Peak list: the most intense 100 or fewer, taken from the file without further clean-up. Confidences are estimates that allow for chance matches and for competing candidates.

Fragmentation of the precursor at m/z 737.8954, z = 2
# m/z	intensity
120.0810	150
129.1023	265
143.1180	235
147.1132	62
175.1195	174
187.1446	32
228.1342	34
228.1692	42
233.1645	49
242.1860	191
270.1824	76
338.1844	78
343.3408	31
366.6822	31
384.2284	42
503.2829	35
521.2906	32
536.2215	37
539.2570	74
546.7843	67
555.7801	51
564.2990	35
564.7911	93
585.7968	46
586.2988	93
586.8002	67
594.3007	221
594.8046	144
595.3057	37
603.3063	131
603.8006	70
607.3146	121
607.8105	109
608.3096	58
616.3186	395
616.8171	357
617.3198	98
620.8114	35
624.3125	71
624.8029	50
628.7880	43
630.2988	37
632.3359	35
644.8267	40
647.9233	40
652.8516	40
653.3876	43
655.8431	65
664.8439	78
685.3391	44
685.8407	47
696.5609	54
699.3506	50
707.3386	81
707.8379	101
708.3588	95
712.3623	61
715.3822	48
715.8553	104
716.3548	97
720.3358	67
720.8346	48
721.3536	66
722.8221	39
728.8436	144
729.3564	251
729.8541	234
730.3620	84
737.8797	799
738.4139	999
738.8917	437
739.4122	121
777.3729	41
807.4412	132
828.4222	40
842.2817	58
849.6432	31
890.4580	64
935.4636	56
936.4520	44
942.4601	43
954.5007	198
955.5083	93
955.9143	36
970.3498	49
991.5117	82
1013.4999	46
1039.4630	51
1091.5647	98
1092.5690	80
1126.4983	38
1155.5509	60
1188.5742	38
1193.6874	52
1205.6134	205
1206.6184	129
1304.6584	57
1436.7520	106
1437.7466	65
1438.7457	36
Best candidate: (+57.02)-LVNHFVEEFKR
Conf.: moderate
Annotation:
| m/z | ion |
|---|---|
| 175.12 | y1 |
| 708.36 | y5 |
| 807.44 | y6 |
| 954.50 | y7 |
| 1091.56 | y8 |
| 1205.61 | y9 |
| 603.31 | y9 2+ |
| 1304.66 | y10 |
| 652.85 | y10 2+ |
| 270.18 | b2 |
| 384.23 | b3 |
| 521.29 | b4 |
| 1188.57 | y9-NH3 |
| 594.30 | y9-H2O 2+ |
| 503.28 | b4-H2O |
| 1155.55 | b9-NH3 |
| 143.12 | a1 |
| 242.19 | a2 |
| 120.08 | imm F |
| 594.80 | y9-H2O 2+ 13C |
| 595.31 | y9-H2O 2+ 13C2 |
| 955.51 | y7 13C |
| 1092.57 | y8 13C |
| 1206.62 | y9 13C |

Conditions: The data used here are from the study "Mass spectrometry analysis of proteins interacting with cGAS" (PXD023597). Organism(s): Homo sapiens. Experimental condition: strain: HEK293A; material: cell lysate immunoprecipitate; extract: S-protein agarose pull-down, SDS-PAGE gel slices, trypsin digest. Protein digestion was performed with trypsin. Fragment spectra were generated by HCD and measured on LTQ Orbitrap Elite.